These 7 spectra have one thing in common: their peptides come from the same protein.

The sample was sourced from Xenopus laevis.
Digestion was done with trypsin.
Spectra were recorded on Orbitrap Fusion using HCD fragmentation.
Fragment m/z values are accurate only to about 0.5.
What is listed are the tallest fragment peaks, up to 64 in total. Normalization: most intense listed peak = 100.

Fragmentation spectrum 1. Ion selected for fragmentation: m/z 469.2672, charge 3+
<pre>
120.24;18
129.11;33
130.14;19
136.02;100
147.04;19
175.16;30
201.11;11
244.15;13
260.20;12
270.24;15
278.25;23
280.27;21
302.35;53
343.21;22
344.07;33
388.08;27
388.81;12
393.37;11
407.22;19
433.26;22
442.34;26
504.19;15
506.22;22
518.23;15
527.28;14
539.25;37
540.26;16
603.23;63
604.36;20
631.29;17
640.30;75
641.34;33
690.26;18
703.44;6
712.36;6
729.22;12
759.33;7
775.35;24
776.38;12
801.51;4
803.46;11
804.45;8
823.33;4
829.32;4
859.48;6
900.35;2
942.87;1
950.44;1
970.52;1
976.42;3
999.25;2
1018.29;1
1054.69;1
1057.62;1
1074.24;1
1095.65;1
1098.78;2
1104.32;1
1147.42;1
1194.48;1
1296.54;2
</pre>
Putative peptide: IAREIGYPVM(+15.99)IK (prob. 0.99)
Fragment assignments:
ion	m/z
y(1)-H2O	129.11
imm Y	136.02
y(1)	147.04
y(2)	260.20
y(5)++	302.35
b(7)-H2O++	393.37
y(3)	407.22
y(4)	506.22
y(5)	603.23
y(5) 13C	604.36
b(6)	640.30
b(6) 13C	641.34
b(7)	803.46
y(7)	823.33
b(8)	900.35

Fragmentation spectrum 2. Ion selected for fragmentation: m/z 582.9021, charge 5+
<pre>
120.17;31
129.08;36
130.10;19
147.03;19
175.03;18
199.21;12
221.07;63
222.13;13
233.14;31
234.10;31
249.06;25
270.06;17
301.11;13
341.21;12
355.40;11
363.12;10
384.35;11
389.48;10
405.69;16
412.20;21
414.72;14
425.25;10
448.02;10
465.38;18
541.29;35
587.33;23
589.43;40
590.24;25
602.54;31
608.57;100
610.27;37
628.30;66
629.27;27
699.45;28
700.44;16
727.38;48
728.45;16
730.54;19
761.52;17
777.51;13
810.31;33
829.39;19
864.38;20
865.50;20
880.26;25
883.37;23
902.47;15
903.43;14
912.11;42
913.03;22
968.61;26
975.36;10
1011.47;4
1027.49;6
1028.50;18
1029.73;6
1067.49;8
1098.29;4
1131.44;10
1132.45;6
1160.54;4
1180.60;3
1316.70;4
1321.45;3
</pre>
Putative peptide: RLAAESVTFIGPDTHAIHAM(+15.99)GDKIESK (prob. 0.99)
Fragment assignments:
ion	m/z
imm F	120.17
a(1) or y(1)-H2O	129.08
y(1)	147.03
y(2)	234.10
b(2)	270.06
b(3)	341.21
y(3)	363.12
b(4)	412.20
b(8)++	414.72
b(5)	541.29
y(5)-NH3	587.33
y(16)+++	589.43
y(17)+++	608.57
b(6)-H2O	610.27
b(6)	628.30
b(6) 13C	629.27
b(7)	727.38
b(7) 13C	728.45
y(14)++	777.51
y(16)++	883.37
y(17)++	912.11
y(18)++	968.61
b(9)	975.36
y(10)	1131.44
y(10) 13C	1132.45
y(25)++	1321.45

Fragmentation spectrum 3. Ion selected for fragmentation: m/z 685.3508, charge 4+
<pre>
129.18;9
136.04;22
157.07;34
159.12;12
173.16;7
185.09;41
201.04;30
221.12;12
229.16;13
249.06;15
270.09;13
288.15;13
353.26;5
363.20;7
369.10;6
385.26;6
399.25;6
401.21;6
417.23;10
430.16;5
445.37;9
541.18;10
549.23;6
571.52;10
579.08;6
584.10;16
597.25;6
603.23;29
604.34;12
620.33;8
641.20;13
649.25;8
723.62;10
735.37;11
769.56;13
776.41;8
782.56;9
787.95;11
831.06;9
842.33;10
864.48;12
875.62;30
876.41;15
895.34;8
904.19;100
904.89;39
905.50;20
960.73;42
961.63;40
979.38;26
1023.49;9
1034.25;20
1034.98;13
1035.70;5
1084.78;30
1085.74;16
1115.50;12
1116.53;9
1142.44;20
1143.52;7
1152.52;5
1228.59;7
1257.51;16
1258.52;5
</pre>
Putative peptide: LAAESVTFIGPDTHAIHAMGDKIESK (prob. 0.99)
Fragment assignments:
ion	m/z
a(2)	157.07
b(2)	185.09
y(3)	363.20
b(4)	385.26
y(16)+++	584.10
y(17)+++	603.23
y(20)+++	723.62
y(14)++	769.56
y(7)	776.41
y(16)++	875.62
y(17)++	904.19
y(18)++	960.73
y(19)++	1034.25
y(20)++	1084.78
y(10)	1115.50
y(10) 13C	1116.53
y(11)	1228.59

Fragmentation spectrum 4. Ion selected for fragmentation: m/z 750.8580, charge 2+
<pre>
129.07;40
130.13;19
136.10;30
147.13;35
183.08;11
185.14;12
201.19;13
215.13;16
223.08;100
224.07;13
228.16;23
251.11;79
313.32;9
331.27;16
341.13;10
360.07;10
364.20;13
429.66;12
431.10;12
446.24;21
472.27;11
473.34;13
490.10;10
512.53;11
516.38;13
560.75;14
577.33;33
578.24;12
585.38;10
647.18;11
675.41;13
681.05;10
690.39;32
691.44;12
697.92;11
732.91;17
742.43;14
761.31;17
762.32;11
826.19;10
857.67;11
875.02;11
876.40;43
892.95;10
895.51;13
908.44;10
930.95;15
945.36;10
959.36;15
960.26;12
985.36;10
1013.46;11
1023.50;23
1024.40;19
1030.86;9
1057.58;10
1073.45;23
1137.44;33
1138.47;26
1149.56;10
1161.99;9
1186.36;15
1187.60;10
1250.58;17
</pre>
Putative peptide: SYLNM(+15.99)DAIMDAIK (prob. 0.99)
Fragment assignments:
ion	m/z
y(1)-H2O	129.07
imm Y	136.10
y(1)	147.13
a(2)	223.08
b(2)	251.11
y(3)	331.27
b(3)	364.20
y(4)	446.24
y(9)++	512.53
y(5)	577.33
y(5) 13C	578.24
y(6)	690.39
y(6) 13C	691.44
y(7)	761.31
y(8)	876.40
y(9)	1023.50
y(10)	1137.44
y(10) 13C	1138.47
y(11)	1250.58

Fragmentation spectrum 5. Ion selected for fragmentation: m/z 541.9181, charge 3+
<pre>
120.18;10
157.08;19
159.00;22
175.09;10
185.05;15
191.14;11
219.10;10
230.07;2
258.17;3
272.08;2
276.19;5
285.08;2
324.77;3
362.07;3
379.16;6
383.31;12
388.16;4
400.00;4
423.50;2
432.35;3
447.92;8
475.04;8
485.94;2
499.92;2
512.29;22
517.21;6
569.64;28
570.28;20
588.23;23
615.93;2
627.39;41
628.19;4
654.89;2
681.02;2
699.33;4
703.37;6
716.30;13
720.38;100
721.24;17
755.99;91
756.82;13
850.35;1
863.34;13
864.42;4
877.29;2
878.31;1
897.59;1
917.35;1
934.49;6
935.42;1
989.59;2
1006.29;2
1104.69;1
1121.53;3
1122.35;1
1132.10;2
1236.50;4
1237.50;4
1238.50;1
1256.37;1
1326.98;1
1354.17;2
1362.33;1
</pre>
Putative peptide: IAWDDEETREGFR (prob. 0.99)
Fragment assignments:
ion	m/z
imm F	120.18
a(2) or y(1)-H2O	157.08
imm W	159.00
y(1)	175.09
b(2)	185.05
y(3)-NH3	362.07
y(3)	379.16
y(6)++	383.31
y(7)++	447.92
y(8)++	512.29
y(9)++	569.64
y(10)++	627.39
b(12)-H2O++	716.30
y(11)++	720.38
y(12)++	755.99
y(9)-NH3	1121.53
y(9)-NH3 13C	1122.35
y(10)-NH3	1236.50

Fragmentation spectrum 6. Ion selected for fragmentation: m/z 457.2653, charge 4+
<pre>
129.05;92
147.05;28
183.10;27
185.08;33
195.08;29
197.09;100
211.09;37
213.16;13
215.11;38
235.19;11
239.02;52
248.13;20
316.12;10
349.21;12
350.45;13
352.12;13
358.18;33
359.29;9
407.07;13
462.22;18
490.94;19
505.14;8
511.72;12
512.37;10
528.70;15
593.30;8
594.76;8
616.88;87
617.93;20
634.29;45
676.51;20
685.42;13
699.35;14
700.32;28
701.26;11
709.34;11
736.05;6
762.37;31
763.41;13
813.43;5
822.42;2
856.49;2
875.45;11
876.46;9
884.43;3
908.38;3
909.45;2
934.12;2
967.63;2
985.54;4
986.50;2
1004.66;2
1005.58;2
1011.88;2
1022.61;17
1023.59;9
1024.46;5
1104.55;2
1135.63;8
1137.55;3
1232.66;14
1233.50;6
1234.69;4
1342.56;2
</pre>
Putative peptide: EIITHPLFIKGDITTK (prob. 0.99)
Fragment assignments:
ion	m/z
y(1)-H2O	129.05
y(1)	147.05
a(2)	215.11
y(2)	248.13
y(3)	349.21
y(4)	462.22
y(13)+++	490.94
y(9)++	511.72
y(14)+++	528.70
y(11)++	616.88
y(6)	634.29
y(12)-H2O++	676.51
y(12)++	685.42
y(13)++	736.05
y(7)	762.37
y(7) 13C	763.41
y(8)	875.45
y(9)-NH3	1005.58
y(9)	1022.61
y(9) 13C	1023.59
y(10)	1135.63
y(11)	1232.66
y(11) 13C	1233.50

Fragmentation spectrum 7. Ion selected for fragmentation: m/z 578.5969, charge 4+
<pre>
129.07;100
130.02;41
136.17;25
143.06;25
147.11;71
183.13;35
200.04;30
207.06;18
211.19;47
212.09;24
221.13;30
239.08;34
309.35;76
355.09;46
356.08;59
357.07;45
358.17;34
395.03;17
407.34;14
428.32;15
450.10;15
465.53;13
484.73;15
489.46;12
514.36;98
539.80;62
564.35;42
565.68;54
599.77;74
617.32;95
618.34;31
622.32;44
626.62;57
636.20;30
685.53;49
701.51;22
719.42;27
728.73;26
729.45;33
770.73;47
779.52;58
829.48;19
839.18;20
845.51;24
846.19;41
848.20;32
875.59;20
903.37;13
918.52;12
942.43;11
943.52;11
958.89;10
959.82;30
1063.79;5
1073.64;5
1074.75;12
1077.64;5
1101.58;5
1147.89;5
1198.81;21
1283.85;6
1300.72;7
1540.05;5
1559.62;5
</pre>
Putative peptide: GVTHNIPLLREIITHPLFIK (prob. 0.99)
Fragment assignments:
ion	m/z
a(2) or y(1)-H2O	129.07
y(1)	147.11
y(5)++	309.35
b(4)	395.03
y(3)	407.34
y(7)++	428.32
y(8)++	484.73
y(14)+++	564.35
b(15)+++	565.68
y(5)	617.32
y(5) 13C	618.34
b(6)	622.32
y(17)+++	685.53
b(7)-H2O	701.51
b(7)	719.42
b(13)++	728.73
b(14)++	779.52
b(15)-H2O++	839.18
y(14)++	845.51
b(15)++	848.20
y(16)++	958.89
y(9)-H2O	1063.79
a(10)	1073.64
b(10)	1101.58
b(14)-H2O	1540.05

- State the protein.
  Propionyl-CoA carboxylase alpha chain, mitochondrial (pcca.L, A0A1L8HH71).

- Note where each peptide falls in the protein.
  SYLNMDAIMDAIK (116-128), RLAAESVTFIGPDTHAIHAMGDKIESK (151-177), LAAESVTFIGPDTHAIHAMGDKIESK (152-177), IAREIGYPVMIK (204-215), IAWDDEETREGFR (227-239), GVTHNIPLLREIITHPLFIK (473-492), EIITHPLFIKGDITTK (483-498).

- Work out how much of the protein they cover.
  They account for 91 of the protein's 724 residues (13%).